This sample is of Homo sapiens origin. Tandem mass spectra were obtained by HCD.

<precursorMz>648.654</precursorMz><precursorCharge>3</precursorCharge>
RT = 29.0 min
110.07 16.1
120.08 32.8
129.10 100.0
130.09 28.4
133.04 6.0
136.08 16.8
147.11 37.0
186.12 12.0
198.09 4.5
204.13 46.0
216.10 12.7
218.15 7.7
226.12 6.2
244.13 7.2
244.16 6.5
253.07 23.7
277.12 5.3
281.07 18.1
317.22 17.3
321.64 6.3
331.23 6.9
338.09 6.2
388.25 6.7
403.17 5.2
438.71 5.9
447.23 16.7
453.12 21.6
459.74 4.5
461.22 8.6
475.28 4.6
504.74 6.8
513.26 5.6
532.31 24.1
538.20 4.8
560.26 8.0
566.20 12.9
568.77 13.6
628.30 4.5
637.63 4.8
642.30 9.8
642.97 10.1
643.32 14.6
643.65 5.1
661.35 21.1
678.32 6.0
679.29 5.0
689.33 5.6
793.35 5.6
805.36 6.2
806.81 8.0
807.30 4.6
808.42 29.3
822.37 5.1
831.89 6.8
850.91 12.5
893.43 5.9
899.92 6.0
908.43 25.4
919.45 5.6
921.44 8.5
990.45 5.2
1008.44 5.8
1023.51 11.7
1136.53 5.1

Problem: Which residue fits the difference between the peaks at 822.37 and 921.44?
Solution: Gap: 99.07 | Match: valine (V) | Residue mass: 99.07

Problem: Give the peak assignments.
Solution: {"147.11": "y1 +K", "204.13": "y2 +G", "317.22": "y3 +L", "388.25": "y4 +A", "475.28": "y5 +S", "532.31": "y6 +G", "661.35": "y7 +E", "808.42": "y8 +F", "1023.51": "y10 +SQ", "643.32": "y12^2+ +YV", "850.91": "y16^2+", "908.43": "y17^2+ +D", "244.13": "b2 +KD", "822.37": "b7", "921.44": "b8 +V", "461.22": "b8^2+", "504.74": "b9^2+ +S", "1136.53": "b10 +Q", "568.77": "b10^2+", "642.30": "b11^2+ +F", "129.10": "y1-18", "130.09": "y1-17", "186.12": "y2-18", "919.45": "y9-17", "459.74": "y9-18^2+", "899.92": "y17-17^2+", "226.12": "b2-18", "321.64": "b6-17^2+", "403.17": "b7-17^2+", "990.45": "b9-18", "560.26": "b10-17^2+", "642.97": "p-17^3+", "198.09": "internal SQ-18", "216.10": "internal SQ", "277.12": "internal FE", "120.08": "immonium F", "136.08": "immonium Y"}

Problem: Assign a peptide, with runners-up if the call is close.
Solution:
#1 KDSGRDYVSQFEGSALGK (99%)

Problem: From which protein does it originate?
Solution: Apolipoprotein A-I (APOA1, P02647), residues 47 to 64.

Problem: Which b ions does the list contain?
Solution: b2, b7, b8, b9, b10 and b11.

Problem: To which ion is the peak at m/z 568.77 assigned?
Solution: The ion b10^2+ gives the peak at m/z 568.77; it corresponds to the first 10 residues (KDSGRDYVSQ), charge 2+.

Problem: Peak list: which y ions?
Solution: y1, y2, y3, y4, y5, y6, y7, y8, y10, y12, y16 and y17.